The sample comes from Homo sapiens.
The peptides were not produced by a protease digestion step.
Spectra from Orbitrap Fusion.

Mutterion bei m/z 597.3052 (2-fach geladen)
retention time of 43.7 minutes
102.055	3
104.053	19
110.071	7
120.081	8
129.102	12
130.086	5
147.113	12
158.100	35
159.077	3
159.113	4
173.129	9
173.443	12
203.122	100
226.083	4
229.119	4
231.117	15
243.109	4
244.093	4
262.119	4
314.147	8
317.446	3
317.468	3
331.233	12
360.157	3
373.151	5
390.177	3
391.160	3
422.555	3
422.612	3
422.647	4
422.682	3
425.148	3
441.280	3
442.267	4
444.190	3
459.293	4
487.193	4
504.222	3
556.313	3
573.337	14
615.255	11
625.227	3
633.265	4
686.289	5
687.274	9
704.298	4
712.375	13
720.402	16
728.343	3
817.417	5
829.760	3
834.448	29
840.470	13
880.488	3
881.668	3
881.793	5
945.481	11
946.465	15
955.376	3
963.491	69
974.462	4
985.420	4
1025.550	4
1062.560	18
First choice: MVENFNQALK
Estimated probability: 99%
Runners-up: n/a
Mods: none | Elemental formula: C52H84N14O16S | Calculated mass: 1192.5910 Da | Matched intensity: 69% | Cleavages seen: 8 of 9 | Protein: Biogenesis of lysosome-related organelles complex 1 subunit 1 (BLOC1S1, P78537) | Residues: 108-117 | Species: Homo sapiens | Order taken from the database: A8-L9
Marked peaks:
102.06 → immonium E
104.05 → immonium M
120.08 → immonium F
129.10 → y1-H2O
130.09 → y1-NH3
147.11 → y1
203.12 → a2
226.08 → internal EN-H2O
229.12 → internal VE
231.12 → b2
243.11 → internal NQ
244.09 → internal EN
262.12 → internal NF
314.15 → internal NQA
331.23 → y3
360.16 → b3
373.15 → internal ENF-H2O
390.18 → internal FNQ
391.16 → internal ENF
441.28 → y4-H2O
442.27 → y4-NH3
459.29 → y4
504.22 → internal NFNQ
556.31 → y5-NH3
573.34 → y5
720.40 → y6
817.42 → y7-NH3
834.45 → y7
945.48 → y8-H2O
946.47 → y8-NH3
963.49 → y8
1062.56 → y9